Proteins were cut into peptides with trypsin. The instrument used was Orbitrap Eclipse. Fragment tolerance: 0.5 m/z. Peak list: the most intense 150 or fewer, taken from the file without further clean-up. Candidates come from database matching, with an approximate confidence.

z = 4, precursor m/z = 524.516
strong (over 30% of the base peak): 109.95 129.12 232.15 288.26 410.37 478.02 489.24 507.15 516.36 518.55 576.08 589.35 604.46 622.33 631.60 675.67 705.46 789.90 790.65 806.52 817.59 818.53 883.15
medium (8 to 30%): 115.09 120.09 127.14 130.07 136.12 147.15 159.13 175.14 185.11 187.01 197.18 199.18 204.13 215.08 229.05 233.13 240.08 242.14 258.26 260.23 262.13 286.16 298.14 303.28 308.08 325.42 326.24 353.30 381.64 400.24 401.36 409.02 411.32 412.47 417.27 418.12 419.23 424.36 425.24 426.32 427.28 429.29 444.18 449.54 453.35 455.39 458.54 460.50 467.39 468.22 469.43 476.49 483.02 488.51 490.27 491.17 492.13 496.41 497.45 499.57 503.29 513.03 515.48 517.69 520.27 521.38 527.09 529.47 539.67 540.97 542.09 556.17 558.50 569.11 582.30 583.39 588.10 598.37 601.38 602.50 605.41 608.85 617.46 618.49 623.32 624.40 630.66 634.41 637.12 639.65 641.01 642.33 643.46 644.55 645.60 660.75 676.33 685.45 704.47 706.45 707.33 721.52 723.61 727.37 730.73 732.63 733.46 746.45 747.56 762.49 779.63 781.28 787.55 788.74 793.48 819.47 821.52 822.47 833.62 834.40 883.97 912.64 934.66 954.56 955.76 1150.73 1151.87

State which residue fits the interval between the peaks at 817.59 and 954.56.
Here the gap is 136.97, a match for histidine (H) with its residue mass of 137.06.

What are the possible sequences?
AC(cam)VWDGKQPVHAEVTELR (prob. 99%)

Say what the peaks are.
159.13 (imm. W) | 175.14 (y1) | 232.15 (b2) | 288.26 (y2) | 303.28 (a3) | 417.27 (y3) | 478.02 (y8^2) | 518.55 (y4 or y9-18^2) | 576.08 (y10^2) | 589.35 (y15^3) | 617.46 (y5) | 622.33 (y16^3) | 675.67 (b12^2 or y17^3) | 732.63 (y13^2) | 746.45 (y6) | 747.56 (y6 iso1) | 817.59 (y7) | 883.15 (y15^2) | 954.56 (y8) | 1150.73 (y10) | 1151.87 (y10 iso1)